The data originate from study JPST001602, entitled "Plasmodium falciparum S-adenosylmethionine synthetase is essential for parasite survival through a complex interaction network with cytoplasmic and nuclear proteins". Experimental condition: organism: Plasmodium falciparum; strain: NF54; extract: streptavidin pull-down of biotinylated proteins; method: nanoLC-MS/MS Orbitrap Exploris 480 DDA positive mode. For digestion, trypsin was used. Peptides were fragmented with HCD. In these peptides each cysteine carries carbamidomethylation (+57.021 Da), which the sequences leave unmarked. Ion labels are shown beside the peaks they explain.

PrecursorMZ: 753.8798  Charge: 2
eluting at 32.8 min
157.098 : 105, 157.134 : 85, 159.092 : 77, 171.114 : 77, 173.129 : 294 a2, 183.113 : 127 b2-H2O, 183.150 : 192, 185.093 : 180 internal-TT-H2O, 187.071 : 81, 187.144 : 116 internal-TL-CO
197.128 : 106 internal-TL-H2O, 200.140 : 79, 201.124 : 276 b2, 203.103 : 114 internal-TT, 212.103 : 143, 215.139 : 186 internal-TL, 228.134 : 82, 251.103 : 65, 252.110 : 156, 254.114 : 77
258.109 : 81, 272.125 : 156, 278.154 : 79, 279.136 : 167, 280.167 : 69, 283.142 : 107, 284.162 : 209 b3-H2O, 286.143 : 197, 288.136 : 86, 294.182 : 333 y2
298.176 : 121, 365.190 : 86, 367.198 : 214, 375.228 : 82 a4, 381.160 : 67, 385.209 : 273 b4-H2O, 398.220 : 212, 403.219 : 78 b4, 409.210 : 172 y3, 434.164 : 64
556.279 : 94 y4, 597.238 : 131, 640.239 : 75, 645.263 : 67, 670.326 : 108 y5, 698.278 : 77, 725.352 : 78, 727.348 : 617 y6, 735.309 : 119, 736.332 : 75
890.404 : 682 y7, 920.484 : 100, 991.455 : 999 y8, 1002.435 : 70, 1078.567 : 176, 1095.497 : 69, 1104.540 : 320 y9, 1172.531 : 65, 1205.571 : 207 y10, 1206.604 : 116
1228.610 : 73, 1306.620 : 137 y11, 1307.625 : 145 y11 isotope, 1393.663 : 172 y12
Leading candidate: ISTTLTYGNFDFK [99%]
Modified residues: none
Formula: C70H103N15O22
Theoretical neutral mass: 1505.7402 Da
Precursor mass error: +3.2 ppm
Explained intensity: 59%
Cleavages seen: 11 of 12
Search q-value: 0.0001
Order taken from the database: F12-K13